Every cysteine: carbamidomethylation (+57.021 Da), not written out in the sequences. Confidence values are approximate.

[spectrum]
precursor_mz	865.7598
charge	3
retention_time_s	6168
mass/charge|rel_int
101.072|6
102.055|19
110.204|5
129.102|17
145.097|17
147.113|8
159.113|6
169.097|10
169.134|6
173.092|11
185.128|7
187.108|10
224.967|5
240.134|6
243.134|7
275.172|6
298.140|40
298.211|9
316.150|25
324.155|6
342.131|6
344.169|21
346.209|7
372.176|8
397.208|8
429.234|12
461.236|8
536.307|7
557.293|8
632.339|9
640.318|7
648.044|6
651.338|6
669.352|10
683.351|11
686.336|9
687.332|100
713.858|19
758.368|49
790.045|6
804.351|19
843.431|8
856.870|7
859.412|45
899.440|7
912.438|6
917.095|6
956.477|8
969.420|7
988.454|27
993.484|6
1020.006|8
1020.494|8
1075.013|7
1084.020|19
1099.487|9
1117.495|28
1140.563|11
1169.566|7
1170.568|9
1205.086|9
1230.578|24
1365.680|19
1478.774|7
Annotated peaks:
687.332	y6
758.368	y7
859.412	y8
298.140	b3-18
1117.495	y10
988.454	y9
316.150	b3
1230.578	y11
344.169	y6^2
102.055	immonium E
1084.020	y19^2
1365.680	b12
713.858	y13^2
129.102	y1-18
145.097	internal TA-28
429.234	b4
683.351	b12^2
173.092	internal TA
1140.563	y20^2
169.097	b2-18
187.108	b2
686.336	b6
1205.086	y21^2
1099.487	y10-18
1170.568	b10+i
1020.006	y18^2
557.293	b5
372.176	internal LEE
147.113	y1
461.236	y4
536.307	internal PEPVL
1478.774	b13
1169.566	b10
1075.013	y19-18^2
346.209	y3
243.134	internal EI
275.172	y2
342.131	internal PED
101.072	immonium Q
324.155	internal PEP
159.113	a2
Candidates, best first:
- VSEIQEEKPEPVLEETAPEDAQK, probability 99%
Elemental formula: C111H179N27O44 | Theoretical neutral mass: 2594.2599 Da | Precursor error: -0.9 ppm | Explained intensity: 80% | Backbone bonds with an ion: 16 of 22 | Neutral mass: 2594.258 Da | Order not fixed by the main ion series: V1-S2, E7-E10, P11-V12, P18-E19

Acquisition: Organism(s): Homo sapiens. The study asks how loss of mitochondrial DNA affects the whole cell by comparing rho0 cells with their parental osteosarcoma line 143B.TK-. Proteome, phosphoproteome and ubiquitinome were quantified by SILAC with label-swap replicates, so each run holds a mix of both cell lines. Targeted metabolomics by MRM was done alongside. Conditions of this sample: material: cells; strain: 143B.TK- and its rho0 derivative (mixed); method: SILAC labelling, Q Exactive; silac mix: rho0 cells versus parental 143B.TK- cells. Dissociation method: HCD.